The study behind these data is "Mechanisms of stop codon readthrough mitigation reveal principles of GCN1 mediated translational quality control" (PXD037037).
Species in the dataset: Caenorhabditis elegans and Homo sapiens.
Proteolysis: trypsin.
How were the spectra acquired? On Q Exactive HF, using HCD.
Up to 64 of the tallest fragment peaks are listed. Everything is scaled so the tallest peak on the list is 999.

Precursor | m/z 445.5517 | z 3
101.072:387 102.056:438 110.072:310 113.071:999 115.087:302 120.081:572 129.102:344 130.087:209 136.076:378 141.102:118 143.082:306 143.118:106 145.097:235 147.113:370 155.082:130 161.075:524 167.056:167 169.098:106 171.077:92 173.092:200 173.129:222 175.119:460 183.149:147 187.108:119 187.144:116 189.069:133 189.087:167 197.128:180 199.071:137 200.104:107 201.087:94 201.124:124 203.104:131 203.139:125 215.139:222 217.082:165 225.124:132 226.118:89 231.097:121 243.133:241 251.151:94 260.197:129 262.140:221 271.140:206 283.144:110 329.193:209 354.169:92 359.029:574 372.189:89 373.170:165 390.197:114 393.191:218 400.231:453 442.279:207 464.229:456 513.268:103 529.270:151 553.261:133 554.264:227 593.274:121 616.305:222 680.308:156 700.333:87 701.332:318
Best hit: AAQLEAASEAAM[Oxidation]R 0.99
Molecular formula: C53H91N17O21S
Theoretical neutral mass: 1333.6296 Da
Precursor mass error: +2.7 ppm
Matched intensity: 29%
Cleavages seen: 8 of 12
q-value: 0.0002
From protein: Endoplasmic reticulum transmembrane protein (4D656, G5EBI0)
Residues: 124-136
Measured neutral mass: 1333.633 Da
Fragment matches:
* 101.072 = Q immonium
* 102.056 = E immonium
* 115.087 = a2
* 143.082 = b2
* 175.119 = y1
* 271.140 = b3
* 329.193 = y3-CH4SO
* 393.191 = y3
* 400.231 = y4-CH4SO
* 464.229 = y4
* 513.268 = b5
* 529.270 = y5-CH4SO
* 593.274 = y5
* 616.305 = y6-CH4SO
* 680.308 = y6